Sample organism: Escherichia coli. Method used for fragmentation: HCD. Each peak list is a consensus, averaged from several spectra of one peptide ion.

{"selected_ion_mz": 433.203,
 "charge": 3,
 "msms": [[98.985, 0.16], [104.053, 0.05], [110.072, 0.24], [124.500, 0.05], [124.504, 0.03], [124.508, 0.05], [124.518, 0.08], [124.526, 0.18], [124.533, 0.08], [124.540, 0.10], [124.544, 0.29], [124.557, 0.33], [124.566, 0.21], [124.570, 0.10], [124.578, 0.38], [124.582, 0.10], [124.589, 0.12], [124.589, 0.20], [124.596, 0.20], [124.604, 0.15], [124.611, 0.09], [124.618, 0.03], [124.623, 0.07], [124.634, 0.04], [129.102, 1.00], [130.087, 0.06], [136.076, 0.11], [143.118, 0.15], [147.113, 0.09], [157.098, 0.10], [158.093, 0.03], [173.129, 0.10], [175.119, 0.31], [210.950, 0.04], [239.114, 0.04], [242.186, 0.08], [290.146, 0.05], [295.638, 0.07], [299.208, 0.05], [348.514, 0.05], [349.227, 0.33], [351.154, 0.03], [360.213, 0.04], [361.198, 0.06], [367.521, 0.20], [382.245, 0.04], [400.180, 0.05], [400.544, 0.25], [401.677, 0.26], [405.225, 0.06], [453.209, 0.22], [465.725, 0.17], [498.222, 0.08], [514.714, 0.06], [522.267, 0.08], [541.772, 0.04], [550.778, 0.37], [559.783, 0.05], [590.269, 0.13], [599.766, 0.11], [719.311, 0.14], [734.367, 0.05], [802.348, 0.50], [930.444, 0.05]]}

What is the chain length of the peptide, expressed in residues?
The peptide has 10 residues.

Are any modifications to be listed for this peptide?
Yep: phosphorylation on T5.

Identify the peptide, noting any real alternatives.
VGLKT[Phospho]EHYDR 99%

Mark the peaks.
175.119 = y1, 290.146 = y2, 453.209 = y3, 590.269 = y4, 295.638 = y4++, 719.311 = y5, 514.714 = y7++, 599.766 = y9++, 400.180 = y9+++, 157.098 = b2, 158.093 = y1-NH3, 351.154 = y5-H2O++, 802.348 = y6-H3PO4, 401.677 = y6-H3PO4++, 930.444 = y7-H3PO4, 465.725 = y7-H3PO4++, 522.267 = y8-H3PO4++, 550.778 = y9-H3PO4++, 129.102 = a2, 242.186 = a3, 400.544 = precursor-H3PO4+++, 299.208 = int GLK, 110.072 = immonium H, 136.076 = immonium Y